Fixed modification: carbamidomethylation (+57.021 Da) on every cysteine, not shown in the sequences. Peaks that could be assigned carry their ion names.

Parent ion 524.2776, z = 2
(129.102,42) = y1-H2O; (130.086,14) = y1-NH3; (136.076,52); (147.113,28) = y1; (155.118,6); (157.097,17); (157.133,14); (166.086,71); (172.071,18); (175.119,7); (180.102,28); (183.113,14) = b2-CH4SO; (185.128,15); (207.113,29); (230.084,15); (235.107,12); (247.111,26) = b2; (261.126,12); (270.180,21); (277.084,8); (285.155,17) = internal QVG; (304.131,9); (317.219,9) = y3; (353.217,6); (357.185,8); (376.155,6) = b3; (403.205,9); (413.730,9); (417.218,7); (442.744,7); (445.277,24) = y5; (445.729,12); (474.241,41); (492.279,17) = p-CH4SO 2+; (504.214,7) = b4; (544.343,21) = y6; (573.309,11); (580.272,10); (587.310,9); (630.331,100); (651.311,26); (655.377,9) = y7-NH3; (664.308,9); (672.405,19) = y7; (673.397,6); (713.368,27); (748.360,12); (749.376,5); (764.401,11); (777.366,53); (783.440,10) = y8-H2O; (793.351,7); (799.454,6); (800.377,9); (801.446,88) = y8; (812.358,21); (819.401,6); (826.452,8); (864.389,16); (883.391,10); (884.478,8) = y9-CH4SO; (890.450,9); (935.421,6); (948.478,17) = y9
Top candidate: VM(ox)EQVGAGIK
P(correct): 99%
Mods: oxidation on M2
Theoretical neutral mass: 1046.5430 Da
Precursor mass error: -2.3 ppm
Observed mass: 1046.541 Da
Residues whose order the peaks leave open: G6-A7, G8-I9
Probable co-eluting peptide: GVIM(ox)GVANNR [z=2] - b2 157.097, y1 175.119, b3 270.180, y3 403.205, b4 417.218, b5 474.241, b6 573.309, y6 630.331, y7 777.366, y8 890.450

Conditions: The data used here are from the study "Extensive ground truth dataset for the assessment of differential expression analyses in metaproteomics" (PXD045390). Cleavage enzyme: trypsin. The instrument was Orbitrap Exploris 480, and the fragmentation method was HCD.